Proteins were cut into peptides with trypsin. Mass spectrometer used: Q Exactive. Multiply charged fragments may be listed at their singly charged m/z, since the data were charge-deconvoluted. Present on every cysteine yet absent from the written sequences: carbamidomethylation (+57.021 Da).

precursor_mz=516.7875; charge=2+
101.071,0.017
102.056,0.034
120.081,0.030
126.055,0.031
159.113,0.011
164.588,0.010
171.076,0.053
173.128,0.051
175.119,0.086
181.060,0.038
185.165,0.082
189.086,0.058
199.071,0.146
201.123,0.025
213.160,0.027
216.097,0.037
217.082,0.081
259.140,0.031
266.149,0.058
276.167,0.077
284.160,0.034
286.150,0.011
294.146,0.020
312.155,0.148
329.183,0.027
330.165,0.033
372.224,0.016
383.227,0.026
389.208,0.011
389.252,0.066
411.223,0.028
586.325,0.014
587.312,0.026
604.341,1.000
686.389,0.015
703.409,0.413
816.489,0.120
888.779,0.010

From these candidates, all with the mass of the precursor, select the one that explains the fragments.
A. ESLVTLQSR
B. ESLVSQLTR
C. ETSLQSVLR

Option B.

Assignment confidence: high
Fragment annotation: 604.341 (y5+) | 703.409 (y6+) | 312.155 (b3-H2O+) | 199.071 (b2-H2O+) | 816.489 (y7+) | 175.119 (y1+) | 185.165 (int LV-CO) | 217.082 (b2+) | 276.167 (y2+) | 389.252 (y3+) | 189.086 (a2+) | 173.128 (int SL-CO) | 216.097 (int SQ) | 102.056 (a1+) | 330.165 (b3+) | 259.140 (y2-NH3+) | 411.223 (b4-H2O+) | 329.183 (int SQL) | 213.160 (int LV) | 587.312 (y5-NH3+) | 201.123 (int SL) | 101.071 (Q immonium) | 372.224 (y3-NH3+) | 686.389 (y6-NH3+) | 586.325 (y5-H2O+)